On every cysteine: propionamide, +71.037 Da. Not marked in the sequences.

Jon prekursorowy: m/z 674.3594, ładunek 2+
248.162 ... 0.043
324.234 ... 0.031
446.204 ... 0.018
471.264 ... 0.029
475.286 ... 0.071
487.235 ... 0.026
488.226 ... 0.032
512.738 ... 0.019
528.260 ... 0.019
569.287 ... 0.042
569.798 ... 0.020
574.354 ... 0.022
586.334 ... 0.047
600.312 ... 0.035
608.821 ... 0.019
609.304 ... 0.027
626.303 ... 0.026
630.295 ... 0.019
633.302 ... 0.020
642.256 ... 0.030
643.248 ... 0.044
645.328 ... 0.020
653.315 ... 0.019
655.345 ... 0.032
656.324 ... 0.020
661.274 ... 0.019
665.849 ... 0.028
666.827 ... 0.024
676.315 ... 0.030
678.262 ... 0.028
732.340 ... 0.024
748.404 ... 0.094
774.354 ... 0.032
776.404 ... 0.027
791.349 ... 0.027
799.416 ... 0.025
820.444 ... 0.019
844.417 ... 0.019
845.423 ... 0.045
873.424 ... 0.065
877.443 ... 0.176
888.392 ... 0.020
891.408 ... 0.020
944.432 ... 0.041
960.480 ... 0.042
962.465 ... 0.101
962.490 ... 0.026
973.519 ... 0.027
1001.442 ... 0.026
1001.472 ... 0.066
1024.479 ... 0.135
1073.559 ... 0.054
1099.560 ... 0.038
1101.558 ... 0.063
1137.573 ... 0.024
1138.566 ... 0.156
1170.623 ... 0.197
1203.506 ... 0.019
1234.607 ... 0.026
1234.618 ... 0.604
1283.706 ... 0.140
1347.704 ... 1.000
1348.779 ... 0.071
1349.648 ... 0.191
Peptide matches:
* LPLM(ox)ECVQVTK 0.99
Monoisotopic mass: 1346.6938 Da; Bond coverage: 9 of 10; Order not shown by the fragments: T10-K11
What each peak is: y2 (248.162) | b3 (324.234) | b4 (471.264) | y4 (475.286) | y8^2 (512.738) | y9^2 (569.287) | y5 (574.354) | b5 (600.312) | y10-17^2 (609.304) | int PLM(ox)EC (661.274) | p-17^2 (665.849) | y6 (748.404) | b6 (774.354) | a7 (845.423) | b7 (873.424) | y7 (877.443) | y8-64 (960.480) | b8 (1001.472) | y8 (1024.479) | y9 (1137.573) | y10-64 (1170.623) | y10 (1234.618) | p (1347.704)

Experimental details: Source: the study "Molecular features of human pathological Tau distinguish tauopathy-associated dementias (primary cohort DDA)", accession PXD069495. The sample is from Homo sapiens. Sample details: material: cerebral cortex; clinical group: chronic traumatic encephalopathy; extract: sarkosyl-insoluble fraction. Proteins were subjected to digestion with trypsin. Run on timsTOF Pro.